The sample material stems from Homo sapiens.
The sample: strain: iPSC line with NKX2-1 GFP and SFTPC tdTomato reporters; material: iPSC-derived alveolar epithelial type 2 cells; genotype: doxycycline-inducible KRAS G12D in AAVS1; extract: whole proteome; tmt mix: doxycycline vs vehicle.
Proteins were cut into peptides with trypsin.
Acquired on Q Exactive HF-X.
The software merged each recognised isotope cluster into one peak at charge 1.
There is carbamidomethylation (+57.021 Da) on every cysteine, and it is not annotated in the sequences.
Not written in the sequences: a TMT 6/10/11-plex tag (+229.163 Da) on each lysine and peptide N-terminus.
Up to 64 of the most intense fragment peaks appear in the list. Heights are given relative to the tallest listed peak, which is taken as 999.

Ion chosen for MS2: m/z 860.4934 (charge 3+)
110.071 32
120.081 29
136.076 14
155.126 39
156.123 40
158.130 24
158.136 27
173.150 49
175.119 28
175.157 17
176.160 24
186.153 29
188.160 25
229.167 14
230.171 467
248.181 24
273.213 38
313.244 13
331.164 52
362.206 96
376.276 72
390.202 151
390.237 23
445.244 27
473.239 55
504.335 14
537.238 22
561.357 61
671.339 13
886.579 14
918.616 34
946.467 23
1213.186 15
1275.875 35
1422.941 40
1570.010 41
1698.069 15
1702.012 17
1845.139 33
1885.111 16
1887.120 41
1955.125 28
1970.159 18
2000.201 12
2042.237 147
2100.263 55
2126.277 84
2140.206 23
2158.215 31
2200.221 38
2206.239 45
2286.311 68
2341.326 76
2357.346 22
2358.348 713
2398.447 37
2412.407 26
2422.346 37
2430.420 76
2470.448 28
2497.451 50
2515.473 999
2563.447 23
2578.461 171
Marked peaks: 230.171 tag ion, 390.202 b1, 362.206 a1, 2126.277 y12-64, 376.276 y1, 561.357 y3, 473.239 b2-64, 1570.010 y7, 1422.941 y6, 1275.875 y5, 918.616 y4, 1845.139 y9, 120.081 imm(F), 1955.125 b10-64, 946.467 b6-64, 2140.206 b12-64, 537.238 b2, 1698.069 y8, 504.335 y2, 671.339 b4-64
Top candidate: CM(ox)PTFQFFKKGQK, probability 0.90
Modifications: oxidation on M2; Molecular formula: C108[13C]16H195N23[15N]4O27S2; Calculated monoisotopic mass: 2578.4575 Da; Error: +0.3 ppm; Explained intensity: 29%; Bond coverage: 11 of 12; Protein: Thioredoxin (TXN, P10599); Protein positions: 73-85; Neutral mass: 2578.458 Da; Residues whose order the peaks leave open: P3-T4